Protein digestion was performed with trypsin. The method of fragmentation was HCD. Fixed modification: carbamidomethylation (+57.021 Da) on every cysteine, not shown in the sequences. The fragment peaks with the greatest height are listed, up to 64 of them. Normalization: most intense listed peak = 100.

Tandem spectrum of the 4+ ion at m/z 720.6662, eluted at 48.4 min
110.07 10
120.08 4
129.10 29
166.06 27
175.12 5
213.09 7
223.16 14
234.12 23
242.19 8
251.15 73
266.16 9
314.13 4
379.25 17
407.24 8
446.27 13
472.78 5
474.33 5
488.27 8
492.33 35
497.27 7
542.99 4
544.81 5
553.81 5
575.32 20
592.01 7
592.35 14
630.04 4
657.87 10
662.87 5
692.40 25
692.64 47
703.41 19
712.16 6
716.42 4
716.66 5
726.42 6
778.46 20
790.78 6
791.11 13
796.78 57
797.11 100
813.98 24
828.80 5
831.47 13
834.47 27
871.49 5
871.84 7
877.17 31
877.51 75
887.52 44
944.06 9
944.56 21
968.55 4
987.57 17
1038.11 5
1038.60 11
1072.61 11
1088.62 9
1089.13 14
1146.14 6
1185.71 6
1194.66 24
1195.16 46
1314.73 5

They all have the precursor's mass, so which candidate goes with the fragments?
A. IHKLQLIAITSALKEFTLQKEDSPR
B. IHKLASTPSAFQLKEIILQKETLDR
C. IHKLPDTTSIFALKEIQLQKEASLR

IHKLPDTTSIFALKEIQLQKEASLR, option C.

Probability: 0.99
Assignments: 175.12 [y(1)]; 446.27 [y(4)]; 575.32 [y(5)]; 703.41 [y(6)]; 831.47 [y(7)]; 944.56 [y(8)]; 472.78 [y(8) 2+]; 1072.61 [y(9)]; 1185.71 [y(10)]; 1314.73 [y(11)]; 657.87 [y(11) 2+]; 778.46 [y(13) 2+]; 813.98 [y(14) 2+]; 542.99 [y(14) 3+]; 887.52 [y(15) 2+]; 592.01 [y(15) 3+]; 944.06 [y(16) 2+]; 987.57 [y(17) 2+]; 692.40 [y(18) 3+]; 1088.62 [y(19) 2+]; 1146.14 [y(20) 2+]; 1194.66 [y(21) 2+]; 796.78 [y(21) 3+]; 834.47 [y(22) 3+]; 877.17 [y(23) 3+]; 251.15 [b(2)]; 379.25 [b(3)]; 492.33 [b(4)]; 497.27 [b(9) 2+]; 553.81 [b(10) 2+]; 662.87 [b(12) 2+]; 968.55 [b(17) 2+]; 1089.13 [b(19) 2+]; 726.42 [b(19) 3+]; 488.27 [b(9)-H2O 2+]; 544.81 [b(10)-H2O 2+]; 223.16 [a(2)]; 716.42 [p-NH3 4+]; 213.09 [internal PD]; 242.19 [internal KL]; 266.16 [internal HK]; 314.13 [internal PDT]; 110.07 [immonium H]; 120.08 [immonium F]; 592.35 [y(15) 3+ iso1]; 716.66 [p-NH3 4+ iso1]; 797.11 [y(21) 3+ iso1]; 877.51 [y(23) 3+ iso1]; 1195.16 [y(21) 2+ iso1]